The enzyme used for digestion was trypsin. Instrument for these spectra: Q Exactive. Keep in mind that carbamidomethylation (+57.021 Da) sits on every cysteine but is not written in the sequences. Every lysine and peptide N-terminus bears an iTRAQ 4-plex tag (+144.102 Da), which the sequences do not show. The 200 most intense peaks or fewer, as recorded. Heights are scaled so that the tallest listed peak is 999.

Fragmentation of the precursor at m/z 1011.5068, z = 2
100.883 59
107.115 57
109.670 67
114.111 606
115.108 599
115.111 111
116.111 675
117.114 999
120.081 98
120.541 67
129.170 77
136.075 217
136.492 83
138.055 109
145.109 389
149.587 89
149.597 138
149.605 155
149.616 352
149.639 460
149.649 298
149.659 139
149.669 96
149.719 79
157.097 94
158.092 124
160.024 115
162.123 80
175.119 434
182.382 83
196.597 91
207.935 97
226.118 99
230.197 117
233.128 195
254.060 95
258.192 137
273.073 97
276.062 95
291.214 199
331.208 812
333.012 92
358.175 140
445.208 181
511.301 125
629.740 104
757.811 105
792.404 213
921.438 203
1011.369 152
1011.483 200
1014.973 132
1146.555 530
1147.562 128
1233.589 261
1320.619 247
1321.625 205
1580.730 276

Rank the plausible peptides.
LSPPYSSPQEFAQDVGR
Conf.: almost certain, 99%
Runners-up: none in contention

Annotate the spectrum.
114.111 → reporter
115.108 → reporter
115.111 → reporter
116.111 → reporter
117.114 → reporter
120.081 → immonium F
136.075 → immonium Y
145.109 → whole tag
157.097 → internal VG
158.092 → y1-NH3
175.119 → y1
226.118 → internal PQ
230.197 → a1
258.192 → b1
331.208 → y3
358.175 → internal PPY
445.208 → internal SPPY
792.404 → y7
921.438 → y8
1146.555 → y10
1147.562 → y10 M+1
1233.589 → y11
1320.619 → y12
1321.625 → y12 M+1
1580.730 → y14

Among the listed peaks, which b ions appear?
b1.

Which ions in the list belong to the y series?
y1, y3, y7, y8, y10, y11, y12 and y14.